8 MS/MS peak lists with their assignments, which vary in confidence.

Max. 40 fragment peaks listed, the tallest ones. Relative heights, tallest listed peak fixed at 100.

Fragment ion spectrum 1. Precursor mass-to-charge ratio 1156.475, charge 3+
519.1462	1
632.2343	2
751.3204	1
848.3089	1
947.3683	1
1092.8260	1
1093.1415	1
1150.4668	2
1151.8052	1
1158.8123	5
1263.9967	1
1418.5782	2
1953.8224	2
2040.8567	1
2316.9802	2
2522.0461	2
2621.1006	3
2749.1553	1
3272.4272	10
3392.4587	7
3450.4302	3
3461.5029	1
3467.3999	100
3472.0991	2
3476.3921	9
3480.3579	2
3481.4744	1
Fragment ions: b4 519.1462; b5 632.2343; y6 751.3204; b7 848.3089; b8 947.3683; precursor-H2O³⁺ 1150.4668; y24²⁺ 1418.5782; y23 2749.1553; precursor 3467.3999
Best candidate: NEC[Carbamidomethyl]DISEVC[Carbamidomethyl]TGYSPEC[Carbamidomethyl]PKDEFQAN[Deamidated]GFPC[Carbamidomethyl]R
Reliability: 60%
Alternative assignments: none of these [40%]
Observed mass: 3466.403 Da

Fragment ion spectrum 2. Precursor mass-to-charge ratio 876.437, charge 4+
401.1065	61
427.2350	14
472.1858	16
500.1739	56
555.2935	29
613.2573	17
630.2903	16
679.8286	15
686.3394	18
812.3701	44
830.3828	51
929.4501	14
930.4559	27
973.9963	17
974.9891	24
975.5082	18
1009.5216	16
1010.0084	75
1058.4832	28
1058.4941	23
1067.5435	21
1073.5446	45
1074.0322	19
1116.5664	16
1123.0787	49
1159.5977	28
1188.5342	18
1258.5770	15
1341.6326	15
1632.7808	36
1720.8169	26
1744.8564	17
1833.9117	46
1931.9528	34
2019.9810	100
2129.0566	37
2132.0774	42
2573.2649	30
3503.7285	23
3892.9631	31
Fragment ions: no assignments
Best candidate: unknown
Observed mass: 3501.719 Da

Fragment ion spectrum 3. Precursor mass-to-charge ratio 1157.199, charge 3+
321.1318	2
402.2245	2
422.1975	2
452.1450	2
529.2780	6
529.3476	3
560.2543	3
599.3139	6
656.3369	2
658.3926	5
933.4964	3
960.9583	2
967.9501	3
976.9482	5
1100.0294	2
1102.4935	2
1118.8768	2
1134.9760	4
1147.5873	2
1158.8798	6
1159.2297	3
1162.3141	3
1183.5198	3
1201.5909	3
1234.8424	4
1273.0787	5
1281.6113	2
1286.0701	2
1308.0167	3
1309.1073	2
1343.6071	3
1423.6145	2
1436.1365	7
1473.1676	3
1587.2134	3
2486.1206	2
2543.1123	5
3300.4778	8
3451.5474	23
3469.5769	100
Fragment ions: y4 529.3476; b6 599.3139; b7 656.3369; y5 658.3926; y9 1201.5909; y26²⁺ 1436.1365; y21 2486.1206; y22 2543.1123; precursor 3469.5769
Best candidate: VAQTQAGEAAGGWTGQESLSDSDPEMWELLQR with a sodium ion in place of a proton (+21.982 Da) (unlocalised)
Reliability: 40%
Alternative assignments: none of these [60%]
Observed mass: 3468.575 Da

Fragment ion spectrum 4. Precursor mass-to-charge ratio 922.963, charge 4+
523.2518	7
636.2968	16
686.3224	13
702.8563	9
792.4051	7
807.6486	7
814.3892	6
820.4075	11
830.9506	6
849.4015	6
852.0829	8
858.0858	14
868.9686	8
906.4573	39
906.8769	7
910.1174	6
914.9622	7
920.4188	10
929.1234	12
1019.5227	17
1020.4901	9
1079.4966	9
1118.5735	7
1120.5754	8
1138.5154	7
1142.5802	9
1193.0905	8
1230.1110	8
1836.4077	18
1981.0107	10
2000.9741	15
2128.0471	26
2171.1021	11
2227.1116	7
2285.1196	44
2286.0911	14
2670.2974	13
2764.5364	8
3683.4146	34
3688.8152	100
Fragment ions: b6 686.3224; b7 849.4015; y8 906.4573; b8 920.4188; y9 1019.5227; b10 1118.5735; y22²⁺ 1193.0905; b22-NH3²⁺ 1230.1110; y18 2000.9741; y20 2171.1021; y21 2286.0911; b24 2670.2974; precursor 3688.8152
Best candidate: INSAHYYAVVWVN[Deamidated]GIHVVEHEGGHLPFEADISK
Reliability: 80%
Alternative assignments: none of these [20%]
Observed mass: 3687.823 Da

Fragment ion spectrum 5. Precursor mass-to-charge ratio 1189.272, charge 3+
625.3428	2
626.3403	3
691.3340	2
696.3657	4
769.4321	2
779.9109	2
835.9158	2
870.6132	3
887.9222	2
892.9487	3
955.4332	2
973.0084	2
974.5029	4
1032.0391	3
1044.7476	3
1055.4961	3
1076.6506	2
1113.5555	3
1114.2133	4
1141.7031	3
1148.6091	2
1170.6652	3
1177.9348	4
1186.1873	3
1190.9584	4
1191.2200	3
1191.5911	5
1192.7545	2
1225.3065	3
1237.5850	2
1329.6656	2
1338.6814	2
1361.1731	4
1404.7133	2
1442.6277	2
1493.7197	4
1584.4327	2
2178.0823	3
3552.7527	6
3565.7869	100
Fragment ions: y5 625.3428; y30³⁺ 1113.5555; y21²⁺ 1191.5911; precursor 3565.7869
Best candidate: VQIGALTYSNHPEILFYLN[Deamidated]TYSSGSAIAEHLR
Reliability: 20%
Alternative assignments: VQIGALTYSN[Deamidated]HPEILFYLNTYSSGSAIAEHLR [5%]; none of these [75%]
Observed mass: 3564.794 Da

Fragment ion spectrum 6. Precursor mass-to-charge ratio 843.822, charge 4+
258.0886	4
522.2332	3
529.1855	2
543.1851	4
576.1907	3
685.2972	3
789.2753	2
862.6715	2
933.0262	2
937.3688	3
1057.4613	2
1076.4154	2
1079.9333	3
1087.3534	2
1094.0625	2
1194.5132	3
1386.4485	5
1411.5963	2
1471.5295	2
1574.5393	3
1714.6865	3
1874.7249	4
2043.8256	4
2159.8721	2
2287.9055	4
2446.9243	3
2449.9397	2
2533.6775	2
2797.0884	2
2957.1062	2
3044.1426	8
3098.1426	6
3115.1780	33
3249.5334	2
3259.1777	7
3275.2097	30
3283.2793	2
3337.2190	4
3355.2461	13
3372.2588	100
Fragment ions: b2 258.0886; y4 522.2332; b9²⁺ 543.1851; b5 576.1907; y5 685.2972; y23³⁺ 933.0262; y15²⁺ 937.3688; y8 1057.4613; y18²⁺ 1079.9333; y9 1194.5132; b12 1386.4485; y17 2043.8256; y19 2287.9055; y23 2797.0884; y24 2957.1062; y25 3044.1426; y26-NH3 3098.1426; y26 3115.1780; y27 3275.2097; precursor 3372.2588
Best candidate: PC[Carbamidomethyl]ASC[Carbamidomethyl]PDHC[Carbamidomethyl]EDGLC[Carbamidomethyl]TNSC[Carbamidomethyl]GHEDKYTNC[Carbamidomethyl]K
Reliability: 99%
Chemical formula: C130H198N42O52S6 | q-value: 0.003 | Observed mass: 3371.259 Da | Order taken from the database: P6-C9, C14-G19, E21-K23, T25-K28

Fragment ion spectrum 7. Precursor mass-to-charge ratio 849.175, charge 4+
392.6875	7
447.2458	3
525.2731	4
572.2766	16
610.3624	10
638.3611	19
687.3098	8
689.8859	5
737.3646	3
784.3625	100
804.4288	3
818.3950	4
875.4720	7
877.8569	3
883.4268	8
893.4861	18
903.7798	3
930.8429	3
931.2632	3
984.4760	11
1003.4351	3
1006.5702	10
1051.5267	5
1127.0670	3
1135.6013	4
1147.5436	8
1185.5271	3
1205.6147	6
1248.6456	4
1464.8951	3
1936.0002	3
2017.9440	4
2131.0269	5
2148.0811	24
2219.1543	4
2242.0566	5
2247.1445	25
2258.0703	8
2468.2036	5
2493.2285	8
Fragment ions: y6²⁺ 392.6875; b9²⁺ 447.2458; b5 525.2731; y4 572.2766; b6 638.3611; y5 687.3098; y6 784.3625; b8-H2O 804.4288; b9-H2O 875.4720; y7 883.4268; b9 893.4861; y8 984.4760; b10 1006.5702; b11 1135.6013; y9 1147.5436; b21²⁺ 1205.6147; y16 2017.9440; y17 2131.0269; b19 2148.0811; a20 2219.1543; y18-NH3 2242.0566; b20 2247.1445; b22-H2O 2493.2285
Best candidate: RVPDGLPSALEQLYLEHNN[Deamidated]VYTVPDSYFR
Reliability: 55%
Alternative assignments: RVPDGLPSALEQLYLEHN[Deamidated]NVYTVPDSYFR [40%]
Observed mass: 3392.671 Da

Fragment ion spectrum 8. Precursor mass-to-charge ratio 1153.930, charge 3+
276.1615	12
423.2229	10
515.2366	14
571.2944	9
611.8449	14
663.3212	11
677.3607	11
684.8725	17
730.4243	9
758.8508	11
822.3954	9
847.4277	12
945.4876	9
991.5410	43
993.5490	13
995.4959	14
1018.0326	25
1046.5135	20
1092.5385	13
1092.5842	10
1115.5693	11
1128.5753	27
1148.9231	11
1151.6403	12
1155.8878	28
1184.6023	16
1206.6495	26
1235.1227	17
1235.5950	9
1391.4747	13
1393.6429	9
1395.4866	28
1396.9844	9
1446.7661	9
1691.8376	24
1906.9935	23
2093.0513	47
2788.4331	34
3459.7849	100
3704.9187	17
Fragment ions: y2 276.1615; y11²⁺ 684.8725; y8 991.5410; b19²⁺ 1046.5135; y9 1092.5842; b21²⁺ 1184.6023; b22²⁺ 1235.1227; b15 1691.8376; precursor 3459.7849
Best candidate: IN[Deamidated]SQRPFNAEPPPELLTEGYITPNPIFFTR
Reliability: 30%
Alternative assignments: INSQRPFN[Deamidated]AEPPPELLTEGYITPNPIFFTR [20%]; INSQ[Deamidated]RPFNAEPPPELLTEGYITPNPIFFTR [5%]; none of these [45%]
Observed mass: 3458.768 Da

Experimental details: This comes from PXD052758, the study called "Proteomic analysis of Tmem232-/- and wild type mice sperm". Species of origin: Mus musculus. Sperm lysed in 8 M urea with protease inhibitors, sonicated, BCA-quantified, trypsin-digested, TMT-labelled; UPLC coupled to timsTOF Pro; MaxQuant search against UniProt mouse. Protease for the digest: trypsin. Spectra were acquired on timsTOF Pro. The software merged each recognised isotope cluster into one peak at charge 1.